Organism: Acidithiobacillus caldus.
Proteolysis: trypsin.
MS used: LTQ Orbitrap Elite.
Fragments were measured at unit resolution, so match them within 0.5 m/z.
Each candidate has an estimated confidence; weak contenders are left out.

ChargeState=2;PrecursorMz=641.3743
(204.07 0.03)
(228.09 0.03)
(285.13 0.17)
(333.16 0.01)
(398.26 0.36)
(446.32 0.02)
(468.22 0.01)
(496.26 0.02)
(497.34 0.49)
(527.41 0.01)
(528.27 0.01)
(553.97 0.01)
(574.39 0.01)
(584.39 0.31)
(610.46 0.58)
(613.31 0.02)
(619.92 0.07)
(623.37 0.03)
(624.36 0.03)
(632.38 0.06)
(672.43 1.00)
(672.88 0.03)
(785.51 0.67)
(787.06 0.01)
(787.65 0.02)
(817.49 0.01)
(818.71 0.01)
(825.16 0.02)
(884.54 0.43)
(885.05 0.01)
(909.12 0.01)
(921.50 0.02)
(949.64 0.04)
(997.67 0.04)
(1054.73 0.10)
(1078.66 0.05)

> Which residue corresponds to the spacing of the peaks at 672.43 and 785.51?
The observed gap, 113.08, agrees with the residue mass of leucine or isoleucine (L/I), 113.08.

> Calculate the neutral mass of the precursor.
It is 1280.734 Da, since (m/z − 1.00728) × 2 gives that value.

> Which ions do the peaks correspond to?
204.07 y2 +GK
446.32 y4 +LE
672.43 y6 +PE
785.51 y7 +L
884.54 y8 +V
997.67 y9 +L
1054.73 y10 +G
584.39 y11++ +I
228.09 b2 +[+43.0058]-AI
285.13 b3 +G
398.26 b4 +L
497.34 b5 +V
610.46 b6 +L
949.64 b9 +PEL
1078.66 b10 +E
632.38 p-H2O++

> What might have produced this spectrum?
[+43.0058]-AIGLVLPELEGK
Conf.: 90%

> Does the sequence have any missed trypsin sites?
Missed sites: 0.

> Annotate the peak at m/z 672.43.
The peak at m/z 672.43 is the ion y6, which here means the last 6 residues (PELEGK), charge 1+.

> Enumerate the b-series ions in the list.
b2, b3, b4, b5, b6, b9 and b10.